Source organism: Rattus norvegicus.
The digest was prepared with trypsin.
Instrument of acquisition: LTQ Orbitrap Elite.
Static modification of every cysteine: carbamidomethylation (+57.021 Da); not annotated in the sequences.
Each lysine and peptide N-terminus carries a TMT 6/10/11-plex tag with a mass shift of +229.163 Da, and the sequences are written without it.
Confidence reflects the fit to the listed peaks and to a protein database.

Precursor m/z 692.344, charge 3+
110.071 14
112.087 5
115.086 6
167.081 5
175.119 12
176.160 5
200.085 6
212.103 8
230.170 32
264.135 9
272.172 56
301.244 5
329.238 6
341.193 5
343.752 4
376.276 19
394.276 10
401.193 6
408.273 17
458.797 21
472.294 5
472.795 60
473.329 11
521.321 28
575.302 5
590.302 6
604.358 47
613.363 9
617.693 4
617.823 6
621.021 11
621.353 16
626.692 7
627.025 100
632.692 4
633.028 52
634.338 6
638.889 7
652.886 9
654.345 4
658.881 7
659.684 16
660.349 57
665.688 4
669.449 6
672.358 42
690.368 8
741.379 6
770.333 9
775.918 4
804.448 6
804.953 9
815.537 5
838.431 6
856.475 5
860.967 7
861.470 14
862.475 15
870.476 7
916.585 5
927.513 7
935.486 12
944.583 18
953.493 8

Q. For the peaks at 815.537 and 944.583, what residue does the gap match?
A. Peak-to-peak difference 129.046; matches glutamate (E), residue mass 129.043.

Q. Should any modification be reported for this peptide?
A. Yes, it bears phosphorylation on S7 and phosphorylation on S11.

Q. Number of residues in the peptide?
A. A total of 13 residues.

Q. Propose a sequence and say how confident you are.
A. VKEEPPS[+79.9663]PPHS[+79.9663]PR
Estimated confidence: 0.99

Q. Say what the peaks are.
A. 472.795 (b4²⁺) | 272.172 (y2) | 604.358 (b7-H3PO4²⁺) | 672.358 (y6-H3PO4) | 230.170 (whole tag) | 521.321 (b5²⁺) | 944.583 (b4) | 408.273 (b3²⁺) | 659.684 (parent-H3PO4³⁺) | 110.071 (imm H) | 175.119 (y1) | 652.886 (b8-H3PO4²⁺) | 770.333 (y6) | 329.238 (b1) | 341.193 (y3-H3PO4) | 575.302 (y5-H3PO4) | 301.244 (a1) | 112.087 (imm R-NH3) | 815.537 (b3) | 916.585 (a4) | 343.752 (b2²⁺)

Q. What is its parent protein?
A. Heat shock transcription factor 1 (Hsf1, A0A8I5Y5J6), residues 297 to 309 (not unique: other genes encoding it, 1).

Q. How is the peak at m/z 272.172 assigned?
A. Ion: y2. m/z: 272.172. Corresponds to the last 2 residues (PR), charge 1+.